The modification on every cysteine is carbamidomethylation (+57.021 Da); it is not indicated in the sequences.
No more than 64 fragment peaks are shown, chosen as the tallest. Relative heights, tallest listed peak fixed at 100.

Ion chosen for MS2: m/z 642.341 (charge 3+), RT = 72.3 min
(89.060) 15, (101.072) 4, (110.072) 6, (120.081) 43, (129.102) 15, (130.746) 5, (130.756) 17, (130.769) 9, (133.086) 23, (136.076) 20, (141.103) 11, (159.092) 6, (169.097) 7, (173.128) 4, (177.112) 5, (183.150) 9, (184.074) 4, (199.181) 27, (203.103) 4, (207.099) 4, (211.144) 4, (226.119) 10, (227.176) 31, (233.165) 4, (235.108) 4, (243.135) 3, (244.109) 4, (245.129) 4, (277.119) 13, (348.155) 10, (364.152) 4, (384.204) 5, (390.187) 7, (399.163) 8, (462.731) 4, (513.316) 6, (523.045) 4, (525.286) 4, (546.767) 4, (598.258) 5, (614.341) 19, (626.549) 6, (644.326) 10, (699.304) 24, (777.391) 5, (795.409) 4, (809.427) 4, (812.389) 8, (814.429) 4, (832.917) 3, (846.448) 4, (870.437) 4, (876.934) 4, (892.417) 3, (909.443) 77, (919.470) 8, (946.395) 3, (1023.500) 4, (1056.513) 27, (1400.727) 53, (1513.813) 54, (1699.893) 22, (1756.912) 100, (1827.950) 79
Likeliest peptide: PAGWILSHLETYRRPE
Conf.: 90%
Modifications: none; Formula: C88H133N25O24; Cleavages seen: 6 of 15; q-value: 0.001; Protein match: Cytochrome c oxidase subunit 8A, mitochondrial (COX8A, P10176); Residues: 54-69; Residues whose order the peaks leave open: S7-E16
Fragment ions:
1756.912 y14
1827.950 y15
1513.813 y12
1400.727 y11
227.176 internal IL
199.181 internal IL-CO
1699.893 y13
136.076 imm(Y)
141.103 a2
644.326 y10²⁺
226.119 b3
169.097 b2
110.072 imm(H)
159.092 imm(W)
244.109 internal GW
525.286 b5
243.135 internal LE

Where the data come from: The sample was prepared from Homo sapiens. Experimental condition: strain: Fibro-iPSC; material: cells; treatment: untreated; extract: MHC class I immunoprecipitation (W6/32). Enzyme: none (no digestion step). Mass spectrometer used: Q Exactive HF.